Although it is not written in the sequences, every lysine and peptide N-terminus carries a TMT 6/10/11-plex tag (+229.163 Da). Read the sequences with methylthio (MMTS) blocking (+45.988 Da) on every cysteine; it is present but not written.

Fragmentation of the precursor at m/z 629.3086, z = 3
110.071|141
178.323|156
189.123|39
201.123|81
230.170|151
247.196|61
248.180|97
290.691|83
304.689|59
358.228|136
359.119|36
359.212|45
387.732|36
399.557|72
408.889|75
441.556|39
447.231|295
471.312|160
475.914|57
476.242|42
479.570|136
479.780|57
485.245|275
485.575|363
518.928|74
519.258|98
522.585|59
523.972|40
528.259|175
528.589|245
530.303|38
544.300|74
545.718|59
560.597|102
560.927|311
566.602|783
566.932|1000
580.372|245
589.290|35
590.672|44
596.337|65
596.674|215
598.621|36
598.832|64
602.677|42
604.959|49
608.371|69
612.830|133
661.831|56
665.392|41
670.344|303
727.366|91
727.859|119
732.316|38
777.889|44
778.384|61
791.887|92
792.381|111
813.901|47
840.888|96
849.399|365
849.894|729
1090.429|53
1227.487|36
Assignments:
y_2 +LG 189.123
b_1 +Q 358.228
b_2 +L 471.312
b_3 +H 608.371
b_3²⁺ 304.689
b_4 +G 665.392
b_6²⁺ +HR 479.780
b_7²⁺ +E 544.300
b_8²⁺ +H 612.830
b_9²⁺ +D 670.344
b_10²⁺ +N 727.366
b_11²⁺ +E 791.887
b_12²⁺ +D 849.399
b_9-NH3²⁺ 661.831
b_12-NH3²⁺ 840.888
a_3 580.372
int DNE 359.119
Imm-H 110.071
tag ion 230.170
b_12²⁺+i 849.894
Matches:
- QLHGHREHDNEDLG [high, 99%]
Formula: C75[13C]4H121N26[15N]O27 | Error: +0.5 ppm | Cleavages seen: 11 of 13 | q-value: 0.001 | From protein: Histidine rich calcium binding protein (Hrc, G5E8J6) | Position in protein: 114-127 | Cleavage: one end was not made by the enzyme

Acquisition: Sample organism: Mus musculus. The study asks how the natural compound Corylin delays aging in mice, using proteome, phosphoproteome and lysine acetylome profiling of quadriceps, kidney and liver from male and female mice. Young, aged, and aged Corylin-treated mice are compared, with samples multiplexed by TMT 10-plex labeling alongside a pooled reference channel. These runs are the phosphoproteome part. Sample details: strain: C57BL/6J; material: quadriceps muscle; extract: TiO2 phosphopeptide enrichment (acetyl-lysine flow-through); sex: female; mixed groups: young, aged, aged + Corylin, pooled reference. Protease: trypsin. The peptides were measured on Orbitrap Fusion Lumos.